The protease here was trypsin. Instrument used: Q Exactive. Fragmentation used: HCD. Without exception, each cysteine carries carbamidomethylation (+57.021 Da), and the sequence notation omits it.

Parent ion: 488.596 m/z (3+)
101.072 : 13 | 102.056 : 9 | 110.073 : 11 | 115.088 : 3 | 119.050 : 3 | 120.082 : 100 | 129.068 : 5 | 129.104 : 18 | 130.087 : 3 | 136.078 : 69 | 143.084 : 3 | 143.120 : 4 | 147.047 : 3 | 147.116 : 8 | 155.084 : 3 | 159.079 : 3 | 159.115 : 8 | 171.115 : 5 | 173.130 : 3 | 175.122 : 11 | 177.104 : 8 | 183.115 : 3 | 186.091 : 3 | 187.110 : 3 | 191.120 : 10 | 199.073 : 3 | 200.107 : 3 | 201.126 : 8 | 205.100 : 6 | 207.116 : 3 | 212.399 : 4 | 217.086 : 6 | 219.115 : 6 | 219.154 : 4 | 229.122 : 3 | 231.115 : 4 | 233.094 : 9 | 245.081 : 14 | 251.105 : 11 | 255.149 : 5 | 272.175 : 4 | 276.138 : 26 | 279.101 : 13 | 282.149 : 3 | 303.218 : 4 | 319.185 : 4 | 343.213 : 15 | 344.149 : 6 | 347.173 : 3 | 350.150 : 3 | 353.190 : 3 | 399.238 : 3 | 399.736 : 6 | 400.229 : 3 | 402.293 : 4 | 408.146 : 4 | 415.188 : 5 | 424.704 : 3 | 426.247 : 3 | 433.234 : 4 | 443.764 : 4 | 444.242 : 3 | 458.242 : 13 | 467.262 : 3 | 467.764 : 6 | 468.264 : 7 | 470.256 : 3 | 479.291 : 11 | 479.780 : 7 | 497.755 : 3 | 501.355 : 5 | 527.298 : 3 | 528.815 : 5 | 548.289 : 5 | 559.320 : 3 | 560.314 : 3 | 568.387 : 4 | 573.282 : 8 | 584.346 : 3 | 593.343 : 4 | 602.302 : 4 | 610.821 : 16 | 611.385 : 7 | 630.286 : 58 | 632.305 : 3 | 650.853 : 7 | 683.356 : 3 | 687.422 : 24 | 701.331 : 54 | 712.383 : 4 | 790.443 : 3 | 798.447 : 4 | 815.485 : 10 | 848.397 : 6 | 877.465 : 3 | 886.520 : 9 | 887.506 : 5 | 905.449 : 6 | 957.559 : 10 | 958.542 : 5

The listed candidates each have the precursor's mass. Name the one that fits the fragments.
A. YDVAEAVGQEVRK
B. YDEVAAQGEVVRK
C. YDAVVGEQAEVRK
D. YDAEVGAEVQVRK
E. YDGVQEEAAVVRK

Candidate B.

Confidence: 99%
Marked peaks:
ion	m/z
Y immonium	136.078
y6+	687.422
y1-H2O+	129.104
b2+	279.101
Q immonium	101.072
a2+	251.105
y7+	815.485
y9+	957.559
E immonium	102.056
y8+	886.520
y1+	147.116
y12++	650.853
y7-NH3++	399.736
int(DEV)	344.149
y4+	501.355
y10++	528.815
int(DEVA)	415.188
y2+	303.218
y8++	443.764
b3+	408.146
y7-NH3+	798.447
y11++	593.343
y3+	402.293
y1-NH3+	130.087
y7-H2O++	399.238